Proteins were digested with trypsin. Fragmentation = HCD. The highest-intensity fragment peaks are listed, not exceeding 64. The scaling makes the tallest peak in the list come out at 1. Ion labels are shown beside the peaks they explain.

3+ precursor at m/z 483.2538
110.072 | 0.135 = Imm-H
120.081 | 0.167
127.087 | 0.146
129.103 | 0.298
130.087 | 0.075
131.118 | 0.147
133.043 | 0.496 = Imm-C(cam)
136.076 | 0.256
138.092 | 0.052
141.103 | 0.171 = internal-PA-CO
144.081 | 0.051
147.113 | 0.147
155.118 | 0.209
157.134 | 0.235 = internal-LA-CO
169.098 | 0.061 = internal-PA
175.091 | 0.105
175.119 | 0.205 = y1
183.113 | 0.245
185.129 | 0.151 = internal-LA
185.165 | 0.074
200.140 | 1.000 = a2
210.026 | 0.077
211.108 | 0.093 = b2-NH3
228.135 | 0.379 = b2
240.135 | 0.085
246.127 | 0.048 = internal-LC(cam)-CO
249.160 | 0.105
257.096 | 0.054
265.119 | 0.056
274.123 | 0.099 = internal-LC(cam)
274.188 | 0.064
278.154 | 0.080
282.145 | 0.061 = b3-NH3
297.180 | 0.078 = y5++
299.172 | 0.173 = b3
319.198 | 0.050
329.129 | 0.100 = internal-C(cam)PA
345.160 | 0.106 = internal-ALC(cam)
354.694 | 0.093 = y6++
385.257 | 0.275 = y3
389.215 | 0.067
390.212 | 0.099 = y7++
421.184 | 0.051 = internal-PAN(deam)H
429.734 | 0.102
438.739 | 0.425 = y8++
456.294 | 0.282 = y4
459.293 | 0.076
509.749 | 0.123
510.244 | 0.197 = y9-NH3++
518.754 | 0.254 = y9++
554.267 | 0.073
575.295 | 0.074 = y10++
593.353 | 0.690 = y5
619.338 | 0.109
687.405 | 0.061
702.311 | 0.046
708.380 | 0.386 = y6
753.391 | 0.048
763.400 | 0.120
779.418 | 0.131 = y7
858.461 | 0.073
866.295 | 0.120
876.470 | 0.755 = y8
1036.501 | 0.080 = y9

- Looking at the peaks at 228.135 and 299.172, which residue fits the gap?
  A difference of 71.037 is observed; it matches alanine (A), residue mass 71.037.

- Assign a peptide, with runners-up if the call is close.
  NLALC(cam)PAN(deam)HAPLR (99%)

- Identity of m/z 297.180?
  m/z 297.180 is due to y5++, that is, the last 5 residues (HAPLR), charge 2+.

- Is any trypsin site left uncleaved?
  No, none.

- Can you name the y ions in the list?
  y1, y3, y4, y5, y6, y7, y8, y9 and y10.

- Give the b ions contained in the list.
  b2 and b3.